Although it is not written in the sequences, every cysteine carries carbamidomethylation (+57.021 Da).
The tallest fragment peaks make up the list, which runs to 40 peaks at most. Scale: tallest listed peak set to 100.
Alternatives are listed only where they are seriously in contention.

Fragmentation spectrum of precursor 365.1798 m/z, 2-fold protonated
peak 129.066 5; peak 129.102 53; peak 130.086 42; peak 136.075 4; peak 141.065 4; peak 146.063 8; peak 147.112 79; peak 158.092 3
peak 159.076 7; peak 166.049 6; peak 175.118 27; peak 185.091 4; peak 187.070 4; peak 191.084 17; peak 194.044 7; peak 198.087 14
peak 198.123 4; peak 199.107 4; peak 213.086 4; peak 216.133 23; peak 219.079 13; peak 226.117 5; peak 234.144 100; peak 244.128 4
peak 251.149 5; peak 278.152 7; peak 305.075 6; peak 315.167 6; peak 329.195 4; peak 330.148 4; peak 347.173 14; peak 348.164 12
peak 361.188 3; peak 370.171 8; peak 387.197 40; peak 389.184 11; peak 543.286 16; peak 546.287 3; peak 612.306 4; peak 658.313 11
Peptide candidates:
#1 AS[+27.9949]GVPDR [moderate]
#2 [+27.9949]-ASGVPDR [very weak]
Localization is not certain.
Matched peaks under the best match:
ion	m/z
y1	175.118
y3	387.197
y5	543.286
y6	658.313
b2	187.070
y1-NH3	158.092
y3-NH3	370.171
a2	159.076

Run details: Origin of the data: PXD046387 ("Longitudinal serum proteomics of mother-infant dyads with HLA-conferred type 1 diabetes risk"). The sample originates from Homo sapiens. Serum proteomes were profiled longitudinally in mother-infant dyads with HLA-conferred type 1 diabetes susceptibility, where infants were weaned to extensively hydrolyzed or regular infant formula. Maternal samples were taken in pregnancy, at delivery and postpartum, and infant samples from cord blood onward, to study feeding effects, dyad correlations and perinatal and age-related changes. Recorded for this sample: material: cord blood serum; clinical group: HLA-conferred type 1 diabetes risk; time: birth. The sample was digested using trypsin. Setup: Q Exactive HF, HCD.